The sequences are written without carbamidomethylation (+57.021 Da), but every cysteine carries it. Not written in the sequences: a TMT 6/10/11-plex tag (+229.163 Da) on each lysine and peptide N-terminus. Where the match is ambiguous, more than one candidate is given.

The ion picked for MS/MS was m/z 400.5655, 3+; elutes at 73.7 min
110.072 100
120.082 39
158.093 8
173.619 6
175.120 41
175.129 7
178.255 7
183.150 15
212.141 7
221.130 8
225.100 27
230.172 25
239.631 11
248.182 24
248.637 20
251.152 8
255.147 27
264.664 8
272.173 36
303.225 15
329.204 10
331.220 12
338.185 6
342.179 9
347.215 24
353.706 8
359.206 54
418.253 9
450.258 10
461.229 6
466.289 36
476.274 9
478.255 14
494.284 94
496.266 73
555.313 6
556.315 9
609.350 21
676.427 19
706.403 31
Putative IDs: not identified
Neutral mass: 1198.675 Da

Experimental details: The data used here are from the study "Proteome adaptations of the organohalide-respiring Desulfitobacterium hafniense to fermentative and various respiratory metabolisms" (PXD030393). The sample material stems from Desulfitobacterium hafniense DCB-2. Sample details: strain: DCB-2; material: cells; extract: OFF-Gel peptide fraction; fraction: 11. Digestion enzyme: trypsin. Fragmentation: HCD; instrument: Orbitrap Fusion Lumos.